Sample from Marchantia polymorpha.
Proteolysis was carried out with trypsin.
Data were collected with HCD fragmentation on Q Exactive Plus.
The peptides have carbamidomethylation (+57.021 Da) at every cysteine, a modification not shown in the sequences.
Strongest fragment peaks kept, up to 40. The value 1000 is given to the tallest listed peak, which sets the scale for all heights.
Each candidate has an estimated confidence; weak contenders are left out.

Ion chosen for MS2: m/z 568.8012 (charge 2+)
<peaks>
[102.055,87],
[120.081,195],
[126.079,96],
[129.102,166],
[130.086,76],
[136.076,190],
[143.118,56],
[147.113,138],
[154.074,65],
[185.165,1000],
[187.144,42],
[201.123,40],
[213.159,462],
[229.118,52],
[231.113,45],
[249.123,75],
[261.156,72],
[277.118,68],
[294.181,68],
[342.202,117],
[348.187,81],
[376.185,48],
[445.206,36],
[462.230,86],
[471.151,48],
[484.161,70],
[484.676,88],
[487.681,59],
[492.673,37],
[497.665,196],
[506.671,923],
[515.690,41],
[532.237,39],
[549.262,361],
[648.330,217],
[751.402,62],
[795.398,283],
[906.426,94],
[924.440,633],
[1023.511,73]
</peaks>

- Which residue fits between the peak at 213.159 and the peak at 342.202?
  The separation is 129.043, consistent with glutamate (E) at residue mass 129.043.

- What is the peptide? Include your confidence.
  1) LVEFVSNSNK (prob. 99%)

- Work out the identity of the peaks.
  a2 at 185.17; y8 at 924.44; b2 at 213.16; y5 at 549.26; y7 at 795.40; y6 at 648.33; imm F at 120.08; y1-H2O at 129.10; y1 at 147.11; b3 at 342.20; y8-H2O at 906.43; imm E at 102.06; y4 at 462.23; y3 at 348.19; y1-NH3 at 130.09; int(EF-CO) at 249.12; y9 at 1023.51; y2 at 261.16; int(EF) at 277.12; int(VE) at 229.12; int(VEF) at 376.19; int(VE-CO) at 201.12; y5-NH3 at 532.24; y4-NH3 at 445.21

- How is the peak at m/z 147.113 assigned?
  The signal at m/z 147.113 corresponds to y1, namely the last residue (K), charge 1+.

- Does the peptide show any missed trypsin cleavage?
  Missed cleavages: none.

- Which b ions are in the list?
  b2 and b3.

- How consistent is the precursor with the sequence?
  Calc. m/z 568.8009, error +0.4 ppm.